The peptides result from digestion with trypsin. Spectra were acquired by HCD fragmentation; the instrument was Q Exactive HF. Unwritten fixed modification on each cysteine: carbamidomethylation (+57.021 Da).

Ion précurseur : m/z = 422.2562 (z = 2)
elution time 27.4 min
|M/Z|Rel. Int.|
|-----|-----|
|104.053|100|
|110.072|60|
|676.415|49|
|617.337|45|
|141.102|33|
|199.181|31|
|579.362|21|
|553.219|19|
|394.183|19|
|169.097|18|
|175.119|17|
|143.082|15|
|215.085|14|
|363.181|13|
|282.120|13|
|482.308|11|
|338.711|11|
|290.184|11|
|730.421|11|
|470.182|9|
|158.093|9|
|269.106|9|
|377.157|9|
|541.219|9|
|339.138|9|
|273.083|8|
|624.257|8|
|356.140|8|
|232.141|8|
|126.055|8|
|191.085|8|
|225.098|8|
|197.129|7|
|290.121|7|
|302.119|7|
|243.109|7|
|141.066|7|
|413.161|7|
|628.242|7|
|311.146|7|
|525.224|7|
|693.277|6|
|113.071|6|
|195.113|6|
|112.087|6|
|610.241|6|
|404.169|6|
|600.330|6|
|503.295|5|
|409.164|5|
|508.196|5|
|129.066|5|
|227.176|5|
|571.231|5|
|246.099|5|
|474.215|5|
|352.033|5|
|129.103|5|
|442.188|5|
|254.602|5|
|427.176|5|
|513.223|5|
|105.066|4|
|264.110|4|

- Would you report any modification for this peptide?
  No.

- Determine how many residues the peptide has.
  7 residues.

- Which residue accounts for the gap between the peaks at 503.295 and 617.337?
  The step is 114.042; asparagine (N) has residue mass 114.043 and matches it.

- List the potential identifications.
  {"IINQLSR": "95%"}

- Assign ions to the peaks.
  {"175.119": "y(1)", "503.295": "y(4)", "617.337": "y(5)", "730.421": "y(6)", "227.176": "b(2)", "158.093": "y(1)-NH3", "199.181": "a(2)", "112.087": "Imm-R-NH3"}

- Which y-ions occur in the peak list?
  y1, y4, y5 and y6.

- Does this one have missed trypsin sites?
  Count: 0.

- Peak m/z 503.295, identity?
  What appears at m/z 503.295 is y(4), namely the last 4 residues (QLSR), charge 1+.